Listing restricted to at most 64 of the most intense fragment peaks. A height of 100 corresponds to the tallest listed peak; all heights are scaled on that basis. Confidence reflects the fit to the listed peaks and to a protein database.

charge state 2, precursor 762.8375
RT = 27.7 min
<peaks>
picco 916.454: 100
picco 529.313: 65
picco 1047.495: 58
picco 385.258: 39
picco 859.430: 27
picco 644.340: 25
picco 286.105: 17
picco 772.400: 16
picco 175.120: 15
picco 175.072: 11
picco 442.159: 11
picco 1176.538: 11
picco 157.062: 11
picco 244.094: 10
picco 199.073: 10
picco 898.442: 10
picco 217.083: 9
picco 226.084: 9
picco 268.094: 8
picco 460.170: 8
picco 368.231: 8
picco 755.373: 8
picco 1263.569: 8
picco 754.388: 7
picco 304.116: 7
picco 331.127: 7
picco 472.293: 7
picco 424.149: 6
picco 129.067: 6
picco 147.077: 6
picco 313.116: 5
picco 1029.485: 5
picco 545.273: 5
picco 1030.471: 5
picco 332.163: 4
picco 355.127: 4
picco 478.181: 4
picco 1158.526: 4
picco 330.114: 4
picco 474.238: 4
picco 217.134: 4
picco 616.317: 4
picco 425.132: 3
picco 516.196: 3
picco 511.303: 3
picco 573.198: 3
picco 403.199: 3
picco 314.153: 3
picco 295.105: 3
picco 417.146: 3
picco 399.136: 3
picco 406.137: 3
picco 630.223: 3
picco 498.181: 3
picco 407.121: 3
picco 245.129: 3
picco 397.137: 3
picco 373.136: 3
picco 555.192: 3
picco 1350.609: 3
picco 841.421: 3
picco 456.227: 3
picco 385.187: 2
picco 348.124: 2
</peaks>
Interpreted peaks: a2 = 147.077, b2-H2O = 157.062, b2 = 175.072, y1 = 175.120, internal SE-H2O = 199.073, internal SE = 217.083, b3-H2O = 244.094, internal SSE-H2O = 286.105, internal SSE = 304.116, internal SEM-H2O = 330.114, b4-H2O = 331.127, internal SEM = 348.124, y3-NH3 = 368.231, y3 = 385.258, b5-H2O = 460.170, y4 = 472.293, b5 = 478.181, y5-H2O = 511.303, y5 = 529.313, y6 = 644.340, y7-H2O = 754.388, y7-NH3 = 755.373, y7 = 772.400, y8-H2O = 841.421, y8 = 859.430, y9-H2O = 898.442, y9 = 916.454, y10-H2O = 1029.485, y10-NH3 = 1030.471, y10 = 1047.495, y11-H2O = 1158.526, y11 = 1176.538, y12 = 1263.569, y13 = 1350.609
First choice: SSSSEMGSQDGSPLR (confidence 0.99)
Precursor error: +5.4 ppm | Explained intensity: 81% | Protein: Glutathione hydrolase 7 (GGT7, Q9UJ14) | Residues: 72-86 | Species: Homo sapiens

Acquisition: Sample: Homo sapiens. Tandem mass spectra were obtained by HCD.